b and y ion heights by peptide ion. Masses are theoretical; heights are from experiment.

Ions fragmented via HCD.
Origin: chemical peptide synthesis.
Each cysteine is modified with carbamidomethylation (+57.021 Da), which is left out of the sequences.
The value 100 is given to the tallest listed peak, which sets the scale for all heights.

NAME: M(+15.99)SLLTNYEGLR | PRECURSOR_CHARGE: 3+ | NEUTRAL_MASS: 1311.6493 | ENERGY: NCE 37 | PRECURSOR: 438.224
175.119 64 y1; 235.075 22 b2; 345.224 100 y3; 348.159 20 b3
474.267 45 y4; 637.330 14 y5
//

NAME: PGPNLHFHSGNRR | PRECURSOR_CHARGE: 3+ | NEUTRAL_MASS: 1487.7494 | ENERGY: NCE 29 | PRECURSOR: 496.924
155.081 16 b2; 175.119 8 y1; 295.162 1 y5++; 363.691 4 y6++
366.177 3 b4; 382.198 1 b7++; 437.226 9 y7++; 450.727 1 b8++
479.261 3 b5; 502.284 1 y4; 505.755 22 y8++; 562.297 14 y9++
589.316 3 y5; 616.320 3 b6; 619.318 16 y10++; 657.826 5 b12++
667.845 62 y11++; 696.356 100 y12++; 726.375 1 y6; 763.389 2 b7
//

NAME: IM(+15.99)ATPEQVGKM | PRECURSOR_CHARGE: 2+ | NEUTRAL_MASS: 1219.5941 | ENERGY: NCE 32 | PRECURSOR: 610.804
150.058 2 y1; 261.127 50 b2; 278.153 7 y2; 332.164 22 b3
335.175 21 y3; 394.702 4 y7++; 433.212 15 b4; 434.243 15 y4
554.262 4 y10++; 562.302 7 y5; 659.307 1 b6; 691.344 4 y6
787.365 4 b7; 788.397 100 y7; 886.434 3 b8; 889.445 29 y8
960.482 69 y9; 1107.517 12 y10
//

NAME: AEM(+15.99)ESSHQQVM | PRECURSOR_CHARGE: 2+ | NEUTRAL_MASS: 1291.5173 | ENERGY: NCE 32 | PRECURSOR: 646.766
150.058 73 y1; 201.087 100 b2; 249.127 56 y2; 348.122 44 b3
458.677 21 b8++; 522.706 71 b9++; 642.303 12 y5; 729.335 18 y6
788.288 16 b7; 816.367 34 y7; 916.346 51 b8; 945.409 28 y8
1044.405 82 b9; 1092.445 25 y9; 1143.474 10 b10
//